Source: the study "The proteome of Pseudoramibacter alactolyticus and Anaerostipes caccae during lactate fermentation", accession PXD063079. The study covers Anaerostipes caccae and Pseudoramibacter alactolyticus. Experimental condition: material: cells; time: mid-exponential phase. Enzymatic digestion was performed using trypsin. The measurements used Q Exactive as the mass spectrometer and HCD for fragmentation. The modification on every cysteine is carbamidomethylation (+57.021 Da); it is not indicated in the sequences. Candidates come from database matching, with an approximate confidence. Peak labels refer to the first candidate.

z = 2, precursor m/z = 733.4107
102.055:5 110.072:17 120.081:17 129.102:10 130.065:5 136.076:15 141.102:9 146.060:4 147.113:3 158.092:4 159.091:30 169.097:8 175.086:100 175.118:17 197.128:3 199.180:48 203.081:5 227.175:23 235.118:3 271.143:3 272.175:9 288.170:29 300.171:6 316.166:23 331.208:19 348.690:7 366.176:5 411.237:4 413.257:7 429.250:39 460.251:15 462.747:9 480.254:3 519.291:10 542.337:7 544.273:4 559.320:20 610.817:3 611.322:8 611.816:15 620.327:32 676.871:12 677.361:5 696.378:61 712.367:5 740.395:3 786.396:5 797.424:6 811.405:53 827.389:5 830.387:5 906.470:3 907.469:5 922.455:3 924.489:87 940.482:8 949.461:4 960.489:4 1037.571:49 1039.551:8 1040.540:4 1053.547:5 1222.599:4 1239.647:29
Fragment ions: 175.118 y1 +R | 331.208 y3 +GV | 460.251 y4 +E | 559.320 y5 +V | 696.378 y6 +H | 348.690 y6^2 | 811.405 y7 +D | 924.489 y8 +L | 462.747 y8^2 | 1037.571 y9 +I | 519.291 y9^2 | 1239.647 y10 +W[Oxidation] | 620.327 y10^2 | 676.871 y11^2 +L | 227.175 b2 +LL | 429.250 b3 +W[Oxidation] | 542.337 b4 +I | 158.092 y1-NH3 | 906.470 y8-H2O | 907.469 y8-NH3 | 611.322 y10-H2O^2 | 611.816 y10-NH3^2 | 411.237 b3-H2O | 199.180 a2 | 288.170 internal-LW[Oxidation]-CO | 316.166 internal-LW[Oxidation] | 366.176 internal-LDH | 544.273 internal-W[Oxidation]ILD | 102.055 Imm-E | 110.072 Imm-H | 159.091 Imm-W
Peptide call: LLW[Oxidation]ILDHVEGVR
Estimated confidence: probable
Share of listed intensity explained: 70% | Bond coverage: 10 of 11 | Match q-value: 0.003 | From protein: Glycerol kinase (glpK, E6MJW5) | Residues whose order the peaks leave open: G10-V11